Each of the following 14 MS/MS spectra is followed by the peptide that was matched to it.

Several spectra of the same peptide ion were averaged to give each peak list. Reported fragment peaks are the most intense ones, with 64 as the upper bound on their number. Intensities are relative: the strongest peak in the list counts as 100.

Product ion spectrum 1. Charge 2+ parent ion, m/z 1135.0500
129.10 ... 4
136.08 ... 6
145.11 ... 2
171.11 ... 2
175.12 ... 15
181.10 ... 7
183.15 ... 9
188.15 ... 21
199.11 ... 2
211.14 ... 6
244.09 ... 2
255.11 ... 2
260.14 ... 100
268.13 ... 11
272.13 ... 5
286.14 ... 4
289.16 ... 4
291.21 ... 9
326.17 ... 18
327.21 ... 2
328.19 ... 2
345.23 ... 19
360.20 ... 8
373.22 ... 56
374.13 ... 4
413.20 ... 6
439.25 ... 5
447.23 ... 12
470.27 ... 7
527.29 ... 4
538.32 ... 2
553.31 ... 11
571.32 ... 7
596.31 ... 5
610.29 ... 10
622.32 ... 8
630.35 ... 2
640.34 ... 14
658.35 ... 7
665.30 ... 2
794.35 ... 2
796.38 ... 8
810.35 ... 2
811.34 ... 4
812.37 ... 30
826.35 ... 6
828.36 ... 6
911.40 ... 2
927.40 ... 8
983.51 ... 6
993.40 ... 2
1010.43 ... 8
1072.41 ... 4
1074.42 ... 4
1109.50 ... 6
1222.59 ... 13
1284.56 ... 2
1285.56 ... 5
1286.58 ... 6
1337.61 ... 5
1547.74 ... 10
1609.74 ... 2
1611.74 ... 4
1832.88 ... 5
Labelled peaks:
mz,ion
175.12,y1
289.16,y2
360.20,y3
447.23,y4
610.29,y5
812.37,y6
927.40,y7
1074.42,y8
1286.58,y10
1611.74,y13
260.14,b1
373.22,b2
470.27,b3
571.32,b4
658.35,b5
983.51,b8
272.13,y2-NH3
794.35,y6-H2O
1010.43,y8-CH4SO
1109.50,y9-CH4SO
1222.59,y10-CH4SO
1337.61,y11-CH4SO
1547.74,y13-CH4SO
1832.88,y16-CH4SO
553.31,b4-H2O
640.34,b5-H2O
345.23,a2
630.35,a5
171.11,int(PT-CO)
181.10,int(PT-H2O)
183.15,int(LP-CO)
199.11,int(PT)
211.14,int(LP)
268.13,int(PTS-H2O)
286.14,int(PTS)
326.17,int(PID)
328.19,int(DLV)
413.20,int(SPID)
439.25,int(PIDL)
538.32,int(PIDLV)
136.08,immonium Y
145.11,cleaved tag
Proposed sequence: (+144.10)-DLPTSPIDLVM(+15.99)DW(+15.99)YSANR 99%
Calculated mass: 2268.0854 Da
Matched intensity: 82%

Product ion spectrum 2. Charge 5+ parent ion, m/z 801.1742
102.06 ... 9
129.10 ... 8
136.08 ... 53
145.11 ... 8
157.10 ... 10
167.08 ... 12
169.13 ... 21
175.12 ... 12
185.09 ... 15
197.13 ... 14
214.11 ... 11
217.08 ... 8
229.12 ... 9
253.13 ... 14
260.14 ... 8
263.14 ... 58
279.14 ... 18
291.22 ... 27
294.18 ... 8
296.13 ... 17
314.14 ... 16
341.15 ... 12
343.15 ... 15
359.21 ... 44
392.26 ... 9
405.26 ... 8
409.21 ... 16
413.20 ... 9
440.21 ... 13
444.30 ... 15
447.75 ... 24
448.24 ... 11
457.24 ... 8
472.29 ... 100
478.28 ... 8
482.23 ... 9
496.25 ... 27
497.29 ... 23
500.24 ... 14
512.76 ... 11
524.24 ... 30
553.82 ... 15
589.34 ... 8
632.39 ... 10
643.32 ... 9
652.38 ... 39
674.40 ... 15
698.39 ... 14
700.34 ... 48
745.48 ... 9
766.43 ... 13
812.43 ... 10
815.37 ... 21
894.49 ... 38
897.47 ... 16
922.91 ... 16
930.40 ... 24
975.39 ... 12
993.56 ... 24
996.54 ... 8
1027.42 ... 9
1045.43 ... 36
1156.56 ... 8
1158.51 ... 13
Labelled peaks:
mz,ion
175.12,y1
496.25,y4
643.32,y5
700.34,y6
815.37,y7
930.40,y8
1045.43,y9
1158.51,y10
922.91,y16(2+)
260.14,b1
359.21,b2
472.29,b3
698.39,b5
812.43,b6
1027.42,y9-H2O
444.30,a3
157.10,int(PS-CO)
167.08,int(PS-H2O)
169.13,int(VP-CO)
185.09,int(PS)
197.13,int(VP)
217.08,int(ES)
229.12,int(DL)
294.18,int(PPV)
296.13,int(PSE-H2O)
314.14,int(PSE)
341.15,int(PEN)
409.21,int(PPVD)
413.20,int(VPSE)
500.24,int(PSEVS)
524.24,int(PPVDD)
102.06,immonium E
136.08,immonium Y
145.11,cleaved tag
Proposed sequence: (+144.10)-DVIPENTESTTDLVPSEVSPPVDDYLDDDGFSSFR 90%
Calculated mass: 4000.8347 Da
Matched intensity: 59%

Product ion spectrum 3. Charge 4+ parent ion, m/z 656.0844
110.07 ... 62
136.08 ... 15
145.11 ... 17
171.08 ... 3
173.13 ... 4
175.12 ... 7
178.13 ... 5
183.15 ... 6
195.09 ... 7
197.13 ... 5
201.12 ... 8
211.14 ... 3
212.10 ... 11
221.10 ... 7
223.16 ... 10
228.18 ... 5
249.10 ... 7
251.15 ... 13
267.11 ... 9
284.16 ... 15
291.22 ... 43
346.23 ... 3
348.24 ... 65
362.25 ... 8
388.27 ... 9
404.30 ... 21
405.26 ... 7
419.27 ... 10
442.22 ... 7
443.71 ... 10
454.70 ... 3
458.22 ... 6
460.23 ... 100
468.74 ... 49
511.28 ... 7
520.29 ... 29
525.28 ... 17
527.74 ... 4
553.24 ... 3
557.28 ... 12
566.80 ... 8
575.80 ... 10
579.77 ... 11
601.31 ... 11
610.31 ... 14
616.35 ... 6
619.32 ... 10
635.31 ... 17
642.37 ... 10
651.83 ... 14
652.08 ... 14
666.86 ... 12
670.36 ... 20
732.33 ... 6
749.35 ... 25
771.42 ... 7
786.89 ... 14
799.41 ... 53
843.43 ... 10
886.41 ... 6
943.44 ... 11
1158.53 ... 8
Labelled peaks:
mz,ion
291.22,y1
348.24,y2
520.29,y4
635.31,y5
749.35,y6
886.41,y7
443.71,y7(2+)
943.44,y8
1158.53,y10
579.77,y10(2+)
786.89,y14(2+)
843.43,y15(2+)
460.23,b4
557.28,b5
670.36,b6
799.41,b7
468.74,b8(2+)
525.28,b9(2+)
575.80,b10(2+)
619.32,b11(2+)
732.33,y6-NH3
527.74,y9-NH3(2+)
442.22,b4-H2O
566.80,b10-H2O(2+)
610.31,b11-H2O(2+)
666.86,b12-H2O(2+)
642.37,a6
771.42,a7
651.83,precursor-NH3(4+)
173.13,int(SL-CO)
183.15,int(PL-CO)
195.09,int(GH)
201.12,int(SL)
211.14,int(PL)
212.10,int(NP)
223.16,int(HL-CO)
249.10,int(EH-H2O)
251.15,int(HL)
267.11,int(EH)
110.07,immonium H
145.11,cleaved tag
652.08,precursor-NH3(4+) M+1
Proposed sequence: (+144.10)-GGSNPLEHLTSLLSQGHNDGDGK(+144.10) 99%
Calculated mass: 2620.3085 Da
Matched intensity: 83%

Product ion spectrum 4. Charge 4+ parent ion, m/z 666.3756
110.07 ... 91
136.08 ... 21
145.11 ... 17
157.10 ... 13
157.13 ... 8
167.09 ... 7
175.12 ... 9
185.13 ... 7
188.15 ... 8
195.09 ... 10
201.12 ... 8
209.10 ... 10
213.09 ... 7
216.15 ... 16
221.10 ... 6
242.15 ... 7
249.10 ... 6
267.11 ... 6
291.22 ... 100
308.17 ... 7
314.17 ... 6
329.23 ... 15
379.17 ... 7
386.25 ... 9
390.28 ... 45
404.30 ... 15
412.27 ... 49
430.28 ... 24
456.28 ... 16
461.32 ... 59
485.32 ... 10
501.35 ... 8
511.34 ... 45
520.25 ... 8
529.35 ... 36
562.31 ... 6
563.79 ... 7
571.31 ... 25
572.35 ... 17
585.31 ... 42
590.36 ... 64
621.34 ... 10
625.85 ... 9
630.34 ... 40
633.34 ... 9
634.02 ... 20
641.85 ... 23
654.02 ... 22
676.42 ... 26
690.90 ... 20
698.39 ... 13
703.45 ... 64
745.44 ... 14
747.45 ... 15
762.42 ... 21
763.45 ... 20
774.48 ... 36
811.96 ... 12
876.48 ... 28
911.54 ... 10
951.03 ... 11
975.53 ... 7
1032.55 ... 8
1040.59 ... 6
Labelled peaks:
mz,ion
291.22,y1
390.28,y2
461.32,y3
590.36,y4
703.45,y5
774.48,y6
911.54,y7
456.28,y7(2+)
1040.59,y8
690.90,y11(2+)
747.45,y12(2+)
634.02,y16(3+)
216.15,b1
329.23,b2
430.28,b3
529.35,b4
676.42,b5
763.45,b6
975.53,b8
1032.55,b9
585.31,b10(2+)
641.85,b11(2+)
698.39,b12(2+)
762.42,b13(2+)
811.96,b14(2+)
876.48,b15(2+)
630.34,b16(3+)
654.02,b17(3+)
572.35,y4-H2O
625.85,y10-NH3(2+)
412.27,b3-H2O
511.34,b4-H2O
745.44,b6-H2O
188.15,a1
501.35,a4
157.13,int(AL-CO)
167.09,int(GH-CO)
185.13,int(AL)
195.09,int(GH)
201.12,int(TV)
209.10,int(HA)
213.09,int(PD)
242.15,int(LQ)
249.10,int(EH-H2O)
267.11,int(EH)
308.17,int(GHL)
314.17,int(ALE)
520.25,int(PDGHL)
633.34,int(PDGHLL)
110.07,immonium H
145.11,cleaved tag
Proposed sequence: (+144.10)-AITVFSPDGHLLQVEHALEAVK(+144.10) 99%
Calculated mass: 2661.4734 Da
Matched intensity: 89%

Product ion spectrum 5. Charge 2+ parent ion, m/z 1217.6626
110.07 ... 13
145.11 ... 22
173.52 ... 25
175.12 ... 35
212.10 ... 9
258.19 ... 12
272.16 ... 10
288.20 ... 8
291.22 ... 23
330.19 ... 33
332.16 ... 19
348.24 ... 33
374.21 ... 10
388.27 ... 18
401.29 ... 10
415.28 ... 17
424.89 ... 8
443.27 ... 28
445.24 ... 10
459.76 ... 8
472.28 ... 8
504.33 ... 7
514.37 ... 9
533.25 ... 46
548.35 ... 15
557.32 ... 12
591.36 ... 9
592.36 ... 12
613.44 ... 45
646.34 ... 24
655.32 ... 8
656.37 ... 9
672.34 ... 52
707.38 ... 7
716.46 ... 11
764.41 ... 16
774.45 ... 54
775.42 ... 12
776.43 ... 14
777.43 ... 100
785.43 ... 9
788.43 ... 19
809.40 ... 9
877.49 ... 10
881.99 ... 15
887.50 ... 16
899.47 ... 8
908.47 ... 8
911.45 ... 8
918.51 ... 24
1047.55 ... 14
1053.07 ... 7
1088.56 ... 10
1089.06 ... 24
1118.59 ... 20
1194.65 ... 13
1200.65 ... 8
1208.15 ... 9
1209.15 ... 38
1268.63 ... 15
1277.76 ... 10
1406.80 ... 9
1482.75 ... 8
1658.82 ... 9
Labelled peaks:
mz,ion
175.12,y1
288.20,y2
401.29,y3
514.37,y4
613.44,y5
1277.76,y9
1406.80,y10
881.99,y13(2+)
1053.07,y16(2+)
330.19,b2
443.27,b3
557.32,b4
672.34,b5
785.43,b6
899.47,b7
911.45,b13(2+)
655.32,b5-NH3
415.28,a3
1209.15,precursor-NH3(2+)
145.11,cleaved tag
Proposed sequence: (+144.10)-ANINDLNEEYK(+144.10)NDVLLLR 99%
Calculated mass: 2433.3107 Da
Matched intensity: 34%

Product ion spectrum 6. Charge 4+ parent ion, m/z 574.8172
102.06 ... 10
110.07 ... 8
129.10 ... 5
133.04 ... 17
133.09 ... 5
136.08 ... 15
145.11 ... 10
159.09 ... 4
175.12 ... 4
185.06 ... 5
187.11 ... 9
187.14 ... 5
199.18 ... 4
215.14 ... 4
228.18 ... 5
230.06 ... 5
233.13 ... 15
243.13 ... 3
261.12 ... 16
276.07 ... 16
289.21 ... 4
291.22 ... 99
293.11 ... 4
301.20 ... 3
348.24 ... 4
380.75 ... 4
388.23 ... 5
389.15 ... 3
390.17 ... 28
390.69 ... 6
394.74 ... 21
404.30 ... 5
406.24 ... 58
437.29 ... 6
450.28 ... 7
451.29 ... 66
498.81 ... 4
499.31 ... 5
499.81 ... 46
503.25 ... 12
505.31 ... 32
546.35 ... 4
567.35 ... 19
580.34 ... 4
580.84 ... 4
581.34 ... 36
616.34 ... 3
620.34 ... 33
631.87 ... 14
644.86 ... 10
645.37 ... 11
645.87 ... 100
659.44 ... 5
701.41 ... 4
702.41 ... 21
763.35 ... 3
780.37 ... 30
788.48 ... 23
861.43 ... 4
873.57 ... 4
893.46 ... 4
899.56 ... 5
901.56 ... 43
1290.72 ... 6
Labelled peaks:
mz,ion
291.22,y1
406.24,y2
505.31,y3
620.34,y4
780.37,y5
390.69,y5(2+)
893.46,y6
546.35,b2
659.44,b3
788.48,b4
394.74,b4(2+)
901.56,b5
451.29,b5(2+)
499.81,b6(2+)
581.34,b7(2+)
1290.72,b8
645.87,b8(2+)
702.41,b9(2+)
388.23,y2-H2O
763.35,y5-NH3
873.57,a5
215.14,int(LE-CO)
233.13,int(PY-CO)
243.13,int(LE)
261.12,int(PY)
276.07,int(C(+57.02)D)
293.11,int(YE)
389.15,int(LC(+57.02)D)
390.17,int(PYE)
503.25,int(ELPY)
616.34,int(PYELL)
102.06,immonium E
133.04,immonium C(cam)
136.08,immonium Y
145.11,cleaved tag
Proposed sequence: (+144.10)-EK(+144.10)LELPYELLC(+57.02)DVDK(+144.10) 99%
Calculated mass: 2295.2398 Da
Matched intensity: 82%

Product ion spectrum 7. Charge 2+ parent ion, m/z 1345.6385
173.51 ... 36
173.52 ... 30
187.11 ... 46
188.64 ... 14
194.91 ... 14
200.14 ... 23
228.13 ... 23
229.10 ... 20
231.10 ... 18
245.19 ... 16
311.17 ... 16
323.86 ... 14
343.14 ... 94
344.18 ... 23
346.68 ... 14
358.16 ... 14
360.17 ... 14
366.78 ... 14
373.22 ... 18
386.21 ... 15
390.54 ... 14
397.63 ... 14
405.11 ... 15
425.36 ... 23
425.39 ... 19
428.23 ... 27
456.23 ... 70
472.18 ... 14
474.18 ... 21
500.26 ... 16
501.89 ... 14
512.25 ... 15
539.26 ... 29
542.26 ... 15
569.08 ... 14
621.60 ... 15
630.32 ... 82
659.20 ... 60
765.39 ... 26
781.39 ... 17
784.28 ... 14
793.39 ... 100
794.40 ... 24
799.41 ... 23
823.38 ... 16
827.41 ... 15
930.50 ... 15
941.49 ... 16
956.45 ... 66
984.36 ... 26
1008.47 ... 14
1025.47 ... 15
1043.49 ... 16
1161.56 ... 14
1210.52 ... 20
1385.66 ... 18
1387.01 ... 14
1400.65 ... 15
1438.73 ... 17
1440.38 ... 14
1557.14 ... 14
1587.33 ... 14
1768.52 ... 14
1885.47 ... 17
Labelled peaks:
mz,ion
245.19,y2
930.50,y8
373.22,b2
630.32,b4
793.39,b5
956.45,b6
1043.49,b7
1385.66,b10
1025.47,b7-H2O
765.39,a5
343.14,int(PMN)
344.18,int(ITE)
358.16,int(IDE)
456.23,int(PMNI)
474.18,int(MPMN)
794.40,b5 M+1
Proposed sequence: (+144.10)-DIEQYYSTQIDEMPMNITELL 90%
Calculated mass: 2689.2625 Da
Matched intensity: 40%

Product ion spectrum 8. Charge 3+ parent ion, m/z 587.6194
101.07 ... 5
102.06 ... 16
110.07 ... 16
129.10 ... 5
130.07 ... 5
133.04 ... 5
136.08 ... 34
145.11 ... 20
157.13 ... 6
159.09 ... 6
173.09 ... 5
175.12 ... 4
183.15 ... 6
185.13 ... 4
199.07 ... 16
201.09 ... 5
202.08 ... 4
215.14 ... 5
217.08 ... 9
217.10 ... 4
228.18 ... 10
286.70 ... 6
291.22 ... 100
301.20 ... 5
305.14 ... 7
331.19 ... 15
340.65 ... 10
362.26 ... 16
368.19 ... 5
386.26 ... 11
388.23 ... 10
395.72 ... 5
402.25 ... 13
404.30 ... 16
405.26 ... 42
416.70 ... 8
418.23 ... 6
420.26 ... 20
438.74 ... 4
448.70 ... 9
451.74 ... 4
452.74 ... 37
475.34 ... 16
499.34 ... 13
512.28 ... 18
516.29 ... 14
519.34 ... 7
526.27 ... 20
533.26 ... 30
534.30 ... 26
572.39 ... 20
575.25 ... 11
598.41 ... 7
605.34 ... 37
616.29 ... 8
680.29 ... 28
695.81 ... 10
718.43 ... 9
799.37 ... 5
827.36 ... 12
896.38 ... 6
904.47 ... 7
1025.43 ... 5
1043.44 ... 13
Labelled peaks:
mz,ion
291.22,y1
405.26,y2
534.30,y3
605.34,y4
718.43,y5
305.14,b1
418.23,b2
533.26,b3
680.29,b4
827.36,b5
1043.44,b7
388.23,y2-NH3
516.29,y3-H2O
616.29,b4-CH4SO
896.38,b6-H2O
1025.43,b7-H2O
799.37,a5
102.06,immonium E
133.04,immonium C(cam)
145.11,cleaved tag
Proposed sequence: (+144.10)-C(+57.02)LDM(+15.99)FSELAENK(+144.10) 99%
Calculated mass: 1759.8364 Da
Matched intensity: 46%

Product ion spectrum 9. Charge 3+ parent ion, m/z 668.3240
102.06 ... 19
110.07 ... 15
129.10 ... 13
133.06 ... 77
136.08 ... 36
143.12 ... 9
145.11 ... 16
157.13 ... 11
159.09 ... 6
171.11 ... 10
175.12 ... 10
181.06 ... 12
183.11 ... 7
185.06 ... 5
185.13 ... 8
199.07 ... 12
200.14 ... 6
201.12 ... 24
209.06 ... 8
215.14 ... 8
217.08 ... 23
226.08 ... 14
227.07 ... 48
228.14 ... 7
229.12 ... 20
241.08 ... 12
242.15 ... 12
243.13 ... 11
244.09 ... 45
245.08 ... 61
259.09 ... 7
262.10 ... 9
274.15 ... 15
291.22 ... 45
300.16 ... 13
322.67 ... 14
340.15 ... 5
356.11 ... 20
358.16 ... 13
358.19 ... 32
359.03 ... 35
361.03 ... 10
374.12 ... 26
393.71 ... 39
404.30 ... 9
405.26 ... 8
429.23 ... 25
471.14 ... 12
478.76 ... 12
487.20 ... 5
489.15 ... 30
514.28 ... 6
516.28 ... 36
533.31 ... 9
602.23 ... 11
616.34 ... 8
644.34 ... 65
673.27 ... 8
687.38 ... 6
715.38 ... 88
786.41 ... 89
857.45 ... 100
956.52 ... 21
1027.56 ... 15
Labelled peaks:
mz,ion
133.06,y1
262.10,y2
274.15,b1
516.28,b3
644.34,b4
715.38,b5
786.41,b6
857.45,b7
956.52,b8
1027.56,b9
244.09,y2-H2O
245.08,y2-NH3
358.16,y3-NH3
602.23,y5-NH3
616.34,a4
687.38,a5
143.12,int(AV-CO)
157.13,int(AI-CO)
171.11,int(AV)
185.13,int(AI)
201.12,int(ID-CO)
215.14,int(LE-CO)
229.12,int(ID)
241.08,int(EE-H2O)
242.15,int(AAV)
243.13,int(LE)
259.09,int(EE)
300.16,int(AID)
356.11,int(DEE-H2O)
374.12,int(DEE)
487.20,int(IDEE)
489.15,int(DEED)
102.06,immonium E
145.11,cleaved tag
Proposed sequence: (+144.10)-ELEQAAAVAIDEEDIEN 99%
Calculated mass: 2001.9500 Da
Matched intensity: 65%

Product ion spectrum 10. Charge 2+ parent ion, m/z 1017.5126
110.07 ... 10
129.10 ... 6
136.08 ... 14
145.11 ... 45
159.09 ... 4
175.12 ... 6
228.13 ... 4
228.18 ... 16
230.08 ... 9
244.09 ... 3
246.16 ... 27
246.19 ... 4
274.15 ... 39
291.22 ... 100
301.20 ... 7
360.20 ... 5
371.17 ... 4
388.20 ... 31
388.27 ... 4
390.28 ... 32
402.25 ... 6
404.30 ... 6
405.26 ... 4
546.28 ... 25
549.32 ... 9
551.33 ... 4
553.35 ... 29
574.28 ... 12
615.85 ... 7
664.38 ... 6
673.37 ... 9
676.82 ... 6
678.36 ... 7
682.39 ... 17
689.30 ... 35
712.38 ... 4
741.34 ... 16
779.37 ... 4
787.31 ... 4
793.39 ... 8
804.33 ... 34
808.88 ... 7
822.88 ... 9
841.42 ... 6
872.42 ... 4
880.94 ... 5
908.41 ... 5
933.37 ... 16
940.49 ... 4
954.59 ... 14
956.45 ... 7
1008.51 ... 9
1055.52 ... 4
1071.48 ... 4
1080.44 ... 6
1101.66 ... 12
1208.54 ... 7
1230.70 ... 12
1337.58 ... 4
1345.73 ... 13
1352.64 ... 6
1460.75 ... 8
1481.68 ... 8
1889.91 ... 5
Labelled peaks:
mz,ion
291.22,y1
390.28,y2
553.35,y3
682.39,y4
954.59,y5
1101.66,y6
551.33,y6(2+)
1230.70,y7
615.85,y7(2+)
1345.73,y8
673.37,y8(2+)
1460.75,y9
880.94,y11(2+)
274.15,b1
388.20,b2
574.28,b3
689.30,b4
804.33,b5
933.37,b6
1080.44,b7
1352.64,b8
676.82,b8(2+)
1481.68,b9
741.34,b9(2+)
822.88,b10(2+)
664.38,y4-H2O
371.17,b2-NH3
787.31,b5-NH3
246.16,a1
360.20,a2
546.28,a3
1008.51,precursor-H2O(2+)
402.25,int(K(+144.10)E)
549.32,int(EFK(+144.10))
678.36,int(EFK(+144.10)E)
712.38,int(FK(+144.10)EY)
136.08,immonium Y
159.09,immonium W
145.11,cleaved tag
Proposed sequence: (+144.10)-ENWDDEFK(+144.10)EYVK(+144.10) 99%
Calculated mass: 2033.0107 Da
Matched intensity: 82%
Taxon: Plasmodium falciparum

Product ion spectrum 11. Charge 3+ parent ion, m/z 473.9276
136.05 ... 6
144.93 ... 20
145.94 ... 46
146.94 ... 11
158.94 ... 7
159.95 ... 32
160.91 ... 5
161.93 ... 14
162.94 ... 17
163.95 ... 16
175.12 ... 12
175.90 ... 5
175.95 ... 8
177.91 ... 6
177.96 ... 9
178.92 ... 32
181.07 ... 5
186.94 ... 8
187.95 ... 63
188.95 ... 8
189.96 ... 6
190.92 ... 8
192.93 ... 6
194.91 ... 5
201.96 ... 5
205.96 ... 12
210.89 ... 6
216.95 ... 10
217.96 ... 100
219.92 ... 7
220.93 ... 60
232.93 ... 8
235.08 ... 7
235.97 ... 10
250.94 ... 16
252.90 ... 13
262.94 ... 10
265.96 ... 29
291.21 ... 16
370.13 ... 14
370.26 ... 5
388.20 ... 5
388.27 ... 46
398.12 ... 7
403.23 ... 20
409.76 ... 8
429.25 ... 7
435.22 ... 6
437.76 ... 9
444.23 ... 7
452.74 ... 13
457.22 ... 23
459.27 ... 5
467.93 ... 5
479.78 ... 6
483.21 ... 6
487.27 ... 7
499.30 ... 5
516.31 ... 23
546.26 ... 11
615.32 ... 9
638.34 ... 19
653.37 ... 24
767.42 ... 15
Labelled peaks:
mz,ion
291.21,y1
388.27,y2
403.23,y6(2+)
388.20,b2
487.27,b3
615.32,b4
370.26,y2-H2O
499.30,y3-NH3
459.27,a3
467.93,precursor-H2O(3+)
Proposed sequence: (+144.10)-ENVQTTSQPK(+144.10) 90%
Calculated mass: 1418.7609 Da
Matched intensity: 13%

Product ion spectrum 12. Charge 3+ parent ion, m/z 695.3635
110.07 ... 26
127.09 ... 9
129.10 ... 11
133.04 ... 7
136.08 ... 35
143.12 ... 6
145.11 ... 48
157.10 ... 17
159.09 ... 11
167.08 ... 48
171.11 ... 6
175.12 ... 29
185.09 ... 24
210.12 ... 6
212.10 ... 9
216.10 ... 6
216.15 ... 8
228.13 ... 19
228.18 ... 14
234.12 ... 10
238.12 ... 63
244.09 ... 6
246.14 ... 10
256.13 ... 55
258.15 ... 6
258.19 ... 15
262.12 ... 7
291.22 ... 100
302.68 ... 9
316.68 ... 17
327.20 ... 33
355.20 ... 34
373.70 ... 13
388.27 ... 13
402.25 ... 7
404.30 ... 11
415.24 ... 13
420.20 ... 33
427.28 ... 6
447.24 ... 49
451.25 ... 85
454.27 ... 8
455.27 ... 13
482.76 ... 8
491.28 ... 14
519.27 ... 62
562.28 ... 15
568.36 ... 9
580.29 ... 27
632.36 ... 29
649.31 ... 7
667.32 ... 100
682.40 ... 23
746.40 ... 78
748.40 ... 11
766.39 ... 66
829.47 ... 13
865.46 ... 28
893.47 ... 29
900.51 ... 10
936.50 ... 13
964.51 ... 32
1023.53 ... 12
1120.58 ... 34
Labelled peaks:
mz,ion
291.22,y1
451.25,y2
580.29,y3
667.32,y4
766.39,y5
865.46,y6
936.50,y7
1023.53,y8
1120.58,y9
216.15,b1
420.20,b3
519.27,b4
632.36,b5
746.40,b6
893.47,b7
964.51,b8
562.28,y3-H2O
649.31,y4-H2O
455.27,b4-CH4SO
568.36,b5-CH4SO
682.40,b6-CH4SO
829.47,b7-CH4SO
900.51,b8-CH4SO
491.28,a4
143.12,int(AV-CO)
157.10,int(PS-CO)
167.08,int(PS-H2O)
171.11,int(AV)
185.09,int(PS)
228.13,int(LN)
234.12,int(NF-CO)
238.12,int(APS-H2O)
256.13,int(APS)
258.15,int(SAV)
262.12,int(NF)
327.20,int(VLN)
355.20,int(PSAV)
454.27,int(PSAVV)
133.04,immonium C(cam)
145.11,cleaved tag
Proposed sequence: (+144.10)-AGM(+15.99)VLNFAPSAVVSEC(+57.02)K(+144.10) 99%
Calculated mass: 2083.0686 Da
Matched intensity: 78%

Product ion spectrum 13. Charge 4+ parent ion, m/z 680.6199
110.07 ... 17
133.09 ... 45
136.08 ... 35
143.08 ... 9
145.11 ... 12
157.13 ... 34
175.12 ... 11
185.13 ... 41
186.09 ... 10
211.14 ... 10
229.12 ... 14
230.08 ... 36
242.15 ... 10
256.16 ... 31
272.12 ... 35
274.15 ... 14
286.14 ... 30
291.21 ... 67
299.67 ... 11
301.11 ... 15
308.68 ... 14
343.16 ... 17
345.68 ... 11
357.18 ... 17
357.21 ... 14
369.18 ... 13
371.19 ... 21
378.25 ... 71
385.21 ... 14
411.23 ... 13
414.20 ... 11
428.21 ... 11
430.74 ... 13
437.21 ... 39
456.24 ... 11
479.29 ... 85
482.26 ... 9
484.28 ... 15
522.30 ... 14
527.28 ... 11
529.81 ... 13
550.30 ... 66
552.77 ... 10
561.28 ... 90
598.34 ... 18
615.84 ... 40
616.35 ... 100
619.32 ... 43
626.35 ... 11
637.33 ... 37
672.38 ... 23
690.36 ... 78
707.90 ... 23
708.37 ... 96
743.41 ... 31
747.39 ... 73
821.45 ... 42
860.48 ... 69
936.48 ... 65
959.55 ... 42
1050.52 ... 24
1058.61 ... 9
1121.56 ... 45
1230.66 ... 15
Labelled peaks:
mz,ion
291.21,y1
378.25,y2
479.29,y3
616.35,y4
308.68,y4(2+)
747.39,y5
860.48,y6
430.74,y6(2+)
959.55,y7
1058.61,y8
529.81,y8(2+)
1230.66,y10
615.84,y10(2+)
672.38,y11(2+)
707.90,y12(2+)
743.41,y13(2+)
274.15,b1
437.21,b2
550.30,b3
637.33,b4
708.37,b5
821.45,b6
936.48,b7
1050.52,b8
1121.56,b9
598.34,y4-H2O
299.67,y4-H2O(2+)
619.32,b4-H2O
690.36,b5-H2O
522.30,a3
143.08,int(AA)
157.13,int(AI-CO)
185.13,int(AI)
186.09,int(NA)
229.12,int(ID)
230.08,int(DN)
242.15,int(ALG)
256.16,int(AIA)
272.12,int(GDV)
286.14,int(LGD)
301.11,int(DNA)
343.16,int(IDN)
357.18,int(ALGD)
371.19,int(GDVV)
385.21,int(LGDV)
414.20,int(AIDN)
110.07,immonium H
136.08,immonium Y
145.11,cleaved tag
Proposed sequence: (+144.10)-EYISAIDNAIAALGDVVLMHTSK(+144.10) 99%
Calculated mass: 2718.4506 Da
Matched intensity: 86%

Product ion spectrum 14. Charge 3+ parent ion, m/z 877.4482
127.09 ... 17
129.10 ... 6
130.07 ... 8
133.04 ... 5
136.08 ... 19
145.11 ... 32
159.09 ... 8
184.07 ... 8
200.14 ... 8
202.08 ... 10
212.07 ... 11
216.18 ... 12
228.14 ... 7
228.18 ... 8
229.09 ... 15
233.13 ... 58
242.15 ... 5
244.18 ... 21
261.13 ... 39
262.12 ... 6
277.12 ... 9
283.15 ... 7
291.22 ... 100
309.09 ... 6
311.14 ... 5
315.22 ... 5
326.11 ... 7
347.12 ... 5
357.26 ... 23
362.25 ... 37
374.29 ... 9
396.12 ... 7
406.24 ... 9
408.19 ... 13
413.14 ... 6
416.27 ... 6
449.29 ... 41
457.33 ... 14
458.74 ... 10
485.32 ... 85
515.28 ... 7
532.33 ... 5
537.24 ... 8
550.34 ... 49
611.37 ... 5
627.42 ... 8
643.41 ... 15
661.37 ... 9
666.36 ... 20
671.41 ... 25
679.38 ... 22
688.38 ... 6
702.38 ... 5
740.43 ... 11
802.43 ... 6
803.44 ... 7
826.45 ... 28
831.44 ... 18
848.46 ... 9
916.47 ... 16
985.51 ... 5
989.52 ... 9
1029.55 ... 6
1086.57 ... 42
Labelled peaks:
mz,ion
291.22,y1
406.24,y2
666.36,y4
315.22,b2
416.27,b3
688.38,b6
802.43,b7
916.47,b8
1029.55,b9
136.08,immonium Y
145.11,cleaved tag
Proposed sequence: (+144.10)-GITTGNNNIFNLVSSSNSPYDK(+144.10) 90%
Calculated mass: 2629.3227 Da
Matched intensity: 21%

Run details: Sample organism: Plasmodium falciparum. Fragmentation by HCD.